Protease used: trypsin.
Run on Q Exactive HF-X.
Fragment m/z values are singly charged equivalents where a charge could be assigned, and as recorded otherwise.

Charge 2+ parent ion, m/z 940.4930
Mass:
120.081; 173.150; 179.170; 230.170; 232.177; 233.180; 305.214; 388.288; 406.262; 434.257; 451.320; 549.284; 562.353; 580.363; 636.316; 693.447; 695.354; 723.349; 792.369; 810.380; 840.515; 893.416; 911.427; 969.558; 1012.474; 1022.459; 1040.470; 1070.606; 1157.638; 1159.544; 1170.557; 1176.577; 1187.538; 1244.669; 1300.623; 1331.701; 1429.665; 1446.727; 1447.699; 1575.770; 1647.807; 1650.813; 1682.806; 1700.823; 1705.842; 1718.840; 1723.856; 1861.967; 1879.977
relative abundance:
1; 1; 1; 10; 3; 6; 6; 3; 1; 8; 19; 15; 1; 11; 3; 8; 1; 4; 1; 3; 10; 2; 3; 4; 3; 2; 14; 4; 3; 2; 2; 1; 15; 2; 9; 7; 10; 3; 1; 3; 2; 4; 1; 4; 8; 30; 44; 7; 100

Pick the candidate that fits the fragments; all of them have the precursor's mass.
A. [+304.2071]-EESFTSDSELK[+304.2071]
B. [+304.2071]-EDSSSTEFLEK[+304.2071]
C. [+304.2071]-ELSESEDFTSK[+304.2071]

It's B: [+304.2071]-EDSSSTEFLEK[+304.2071]. Match counts for b and y ions: 6 for A, 20 for B and 4 for C.

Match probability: 0.99
Fragment ions:
- y1, 451.320
- y2, 580.363
- y3, 693.447
- y4, 840.515
- y5, 969.558
- y6, 1070.606
- y7, 1157.638
- y8, 1244.669
- y9, 1331.701
- y10, 1446.727
- b1, 434.257
- b2, 549.284
- b3, 636.316
- b4, 723.349
- b5, 810.380
- b6, 911.427
- b7, 1040.470
- b8, 1187.538
- b9, 1300.623
- b10, 1429.665
- y2-H2O, 562.353
- b5-H2O, 792.369
- b6-H2O, 893.416
- b7-H2O, 1022.459
- a1, 406.262
- a4, 695.354
- a7, 1012.474
- a8, 1159.544
- prec, 1879.977
- imm. F, 120.081
- intact tag, 305.214